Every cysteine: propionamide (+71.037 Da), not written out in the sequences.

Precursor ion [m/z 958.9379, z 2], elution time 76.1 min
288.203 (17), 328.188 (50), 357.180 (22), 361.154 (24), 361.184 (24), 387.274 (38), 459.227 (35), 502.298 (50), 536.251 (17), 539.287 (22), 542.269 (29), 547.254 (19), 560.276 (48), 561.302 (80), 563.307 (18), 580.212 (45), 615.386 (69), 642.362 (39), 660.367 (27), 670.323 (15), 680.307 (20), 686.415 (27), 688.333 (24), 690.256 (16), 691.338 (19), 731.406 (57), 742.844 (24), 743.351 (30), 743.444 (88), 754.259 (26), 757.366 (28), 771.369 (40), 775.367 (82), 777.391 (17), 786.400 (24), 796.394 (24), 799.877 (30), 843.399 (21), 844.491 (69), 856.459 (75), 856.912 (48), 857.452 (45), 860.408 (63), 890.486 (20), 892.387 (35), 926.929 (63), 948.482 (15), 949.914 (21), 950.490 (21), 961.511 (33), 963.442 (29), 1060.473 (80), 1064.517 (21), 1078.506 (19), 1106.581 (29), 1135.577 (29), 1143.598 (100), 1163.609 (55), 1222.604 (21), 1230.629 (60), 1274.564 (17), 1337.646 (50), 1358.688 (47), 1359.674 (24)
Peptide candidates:
* GM(ox)LDM(ox)CGFDTGALDVIR, secure
Modified residues: oxidation on M2 and oxidation on M5; Molecular formula: C79H129N21O28S3; Explained intensity: 35%; Bonds covered: 12 of 16; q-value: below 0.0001; Source protein: RNA-binding protein RO60 (RO60, P10155); Species: Homo sapiens; Observed mass: 1915.861 Da; Residues whose order the peaks leave open: G1-M2, L3-D4, F8-D9, I16-R17
Peak assignments:
y2 288.20
y3 387.27
y4 502.30
y5 615.39
y6 686.42
y7 743.44
y8 844.49
y10 1106.58
y11 1163.61
y12 1337.65
y13++ 742.84
y15++ 856.91
b5 580.21
b6 754.26
b6-CH4SO 690.26
prec-CH4SO++ 926.93
prec-H2O++ 949.91
int. LDV 328.19
int. GALD 357.18
y13++ iso1 743.35
Probable second peptide in the scan: GFIGPGIDVPAPDMSTGER, 2+, precursor 958.47. Ions: y3 361.18, b7 642.36, y6 680.31, b9 856.46, y8 892.39, y10 1060.47, y12 1274.56

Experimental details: Sample from Homo sapiens. Sample conditions: material: cerebral cortex; clinical group: chronic traumatic encephalopathy; extract: sarkosyl-insoluble fraction. Digestion was done with trypsin. Mass spectrometer: timsTOF Pro.